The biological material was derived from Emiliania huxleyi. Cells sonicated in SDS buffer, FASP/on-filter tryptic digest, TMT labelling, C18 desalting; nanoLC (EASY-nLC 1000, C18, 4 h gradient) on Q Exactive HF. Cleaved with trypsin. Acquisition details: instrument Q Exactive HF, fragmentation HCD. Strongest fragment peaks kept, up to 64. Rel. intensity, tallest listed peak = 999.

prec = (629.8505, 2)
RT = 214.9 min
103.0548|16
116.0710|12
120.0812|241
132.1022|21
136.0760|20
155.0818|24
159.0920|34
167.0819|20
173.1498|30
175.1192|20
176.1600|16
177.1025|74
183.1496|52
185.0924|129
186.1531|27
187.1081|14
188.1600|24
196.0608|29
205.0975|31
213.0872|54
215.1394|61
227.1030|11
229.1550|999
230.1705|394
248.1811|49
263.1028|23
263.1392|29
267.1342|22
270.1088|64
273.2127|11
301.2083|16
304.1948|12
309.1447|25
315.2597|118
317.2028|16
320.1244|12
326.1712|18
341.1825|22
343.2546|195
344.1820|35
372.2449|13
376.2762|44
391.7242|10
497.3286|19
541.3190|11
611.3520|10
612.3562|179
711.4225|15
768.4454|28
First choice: [+229.1629]-LPGDVGFDPL
Assignment confidence: 0.99
Calculated mass: 1257.6808 Da; Share of listed intensity explained: 80%; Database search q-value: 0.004; Organism: Emiliania huxleyi
Identified fragments:
- 120.0812: Imm-F
- 132.1022: y1+
- 155.0818: internal PG
- 177.1025: internal GF-CO
- 185.0924: internal DP-CO
- 205.0975: internal GF
- 213.0872: internal DP
- 229.1550: y2+
- 230.1705: intact tag
- 263.1028: internal FD
- 270.1088: internal PGD
- 315.2597: a1+
- 320.1244: internal GFD
- 326.1712: y3-H2O+
- 343.2546: b1+
- 344.1820: y3+
- 497.3286: b3+
- 612.3562: b4+
- 711.4225: b5+
- 768.4454: b6+